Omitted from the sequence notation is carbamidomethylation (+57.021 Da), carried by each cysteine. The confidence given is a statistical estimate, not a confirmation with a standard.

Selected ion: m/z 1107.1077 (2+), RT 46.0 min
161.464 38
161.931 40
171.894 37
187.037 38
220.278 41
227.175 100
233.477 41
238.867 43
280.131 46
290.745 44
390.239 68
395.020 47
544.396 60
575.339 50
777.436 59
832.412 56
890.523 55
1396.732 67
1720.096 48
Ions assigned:
y5 575.339
y7 777.436
y8 890.523
y12 1396.732
b2 227.175
b3 390.239
Match: LLYVTNLTYNQLTTLDLSK
Match probability: 90%
Mods: none
Calculated mass: 2212.1991 Da
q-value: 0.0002
Observed mass: 2212.201 Da

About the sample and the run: The biological material was derived from Flavobacterium johnsoniae UW101. enzyme=trypsin. MS instrument: Orbitrap Fusion Lumos.